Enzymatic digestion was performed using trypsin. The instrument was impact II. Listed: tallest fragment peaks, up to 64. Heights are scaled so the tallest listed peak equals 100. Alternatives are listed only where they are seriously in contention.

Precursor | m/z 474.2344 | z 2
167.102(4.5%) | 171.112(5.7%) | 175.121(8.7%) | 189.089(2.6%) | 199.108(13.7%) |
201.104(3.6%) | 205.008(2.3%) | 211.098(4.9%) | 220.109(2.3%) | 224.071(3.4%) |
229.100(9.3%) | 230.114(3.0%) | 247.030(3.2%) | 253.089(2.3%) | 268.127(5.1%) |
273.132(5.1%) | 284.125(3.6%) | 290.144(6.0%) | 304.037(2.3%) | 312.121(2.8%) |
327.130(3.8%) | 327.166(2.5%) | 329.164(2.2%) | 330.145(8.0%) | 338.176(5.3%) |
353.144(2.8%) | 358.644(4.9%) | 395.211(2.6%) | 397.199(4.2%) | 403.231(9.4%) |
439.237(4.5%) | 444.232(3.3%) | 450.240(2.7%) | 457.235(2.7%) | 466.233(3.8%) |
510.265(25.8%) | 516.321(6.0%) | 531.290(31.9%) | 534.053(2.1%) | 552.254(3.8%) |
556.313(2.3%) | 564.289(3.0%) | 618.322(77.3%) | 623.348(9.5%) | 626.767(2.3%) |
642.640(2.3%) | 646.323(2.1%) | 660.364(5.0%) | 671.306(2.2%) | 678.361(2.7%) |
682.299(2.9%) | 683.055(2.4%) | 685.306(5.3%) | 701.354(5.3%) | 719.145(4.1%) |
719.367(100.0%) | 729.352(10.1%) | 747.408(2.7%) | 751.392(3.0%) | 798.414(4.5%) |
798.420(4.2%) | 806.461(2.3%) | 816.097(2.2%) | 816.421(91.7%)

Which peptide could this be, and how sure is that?
  MPTSGALDR, 99%

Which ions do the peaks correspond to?
719.367 is y7, 816.421 is y8, 618.322 is y6, 531.290 is y5, 199.108 is internal PT, 403.231 is y3, 229.100 is b2, 175.121 is y1, 330.145 is b3, 290.144 is y2, 171.112 is internal PT-CO, 701.354 is y7-H2O, 798.414 is y8-H2O, 201.104 is a2, 457.235 is y4-NH3, 189.089 is internal TS

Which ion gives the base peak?
m/z 719.367: y7, the last 7 residues (TSGALDR), charge 1+.

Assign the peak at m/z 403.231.
For m/z 403.231, the assignment is y3: the last 3 residues (LDR), charge 1+.